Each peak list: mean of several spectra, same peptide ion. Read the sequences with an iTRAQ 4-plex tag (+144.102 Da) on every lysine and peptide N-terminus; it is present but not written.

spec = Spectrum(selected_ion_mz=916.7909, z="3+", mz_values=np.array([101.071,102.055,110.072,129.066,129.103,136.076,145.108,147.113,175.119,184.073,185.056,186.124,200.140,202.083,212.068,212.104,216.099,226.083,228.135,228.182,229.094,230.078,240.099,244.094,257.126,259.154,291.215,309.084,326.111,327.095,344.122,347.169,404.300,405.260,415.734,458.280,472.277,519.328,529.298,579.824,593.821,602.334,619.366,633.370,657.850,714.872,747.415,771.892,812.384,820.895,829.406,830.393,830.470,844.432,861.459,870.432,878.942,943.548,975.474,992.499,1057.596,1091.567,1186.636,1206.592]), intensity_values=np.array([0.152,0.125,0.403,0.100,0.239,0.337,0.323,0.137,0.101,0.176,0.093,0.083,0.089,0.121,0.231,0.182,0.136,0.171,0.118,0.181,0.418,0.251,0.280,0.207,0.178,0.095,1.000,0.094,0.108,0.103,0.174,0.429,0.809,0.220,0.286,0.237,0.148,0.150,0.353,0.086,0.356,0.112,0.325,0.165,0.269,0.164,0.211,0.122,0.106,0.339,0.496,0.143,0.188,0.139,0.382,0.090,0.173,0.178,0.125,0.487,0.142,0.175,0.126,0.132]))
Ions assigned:
  291.22 y1 +K
  404.30 y2 +L
  519.33 y3 +D
  633.37 y4 +N
  747.42 y5 +N
  861.46 y6 +N
  992.50 y7 +M
  1091.57 y8 +V
  1206.59 y9 +D
  347.17 b2 +SD
  619.37 b3 +K
  830.47 b5 +PN
  415.73 b5++
  943.55 b6 +I
  472.28 b6++
  1057.60 b7 +N
  529.30 b7++
  1186.64 b8 +E
  593.82 b8++
  657.85 b9++ +Q
  714.87 b10++ +N
  771.89 b11++ +N
  829.41 b12++ +D
  878.94 b13++ +V
  844.43 y6-NH3
  975.47 y7-NH3
  602.33 b3-NH3
  820.90 b12-NH3++
  870.43 b13-NH3++
  200.14 internal-NI-CO
  202.08 internal-ND-CO
  212.10 internal-PN
  216.10 internal-NE-CO
  226.08 internal-NE-H2O
  228.14 internal-NI
  229.09 internal-NN
  230.08 internal-ND
  244.09 internal-NE
  344.12 internal-NND
  101.07 imm. Q
  102.06 imm. E
  145.11 cleaved tag
Putative IDs:
1. SDKPNINEQNNDVMNNNDLK - confident
Bond coverage: 17 of 19

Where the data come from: The sample material stems from Plasmodium falciparum. Fragmentation | HCD.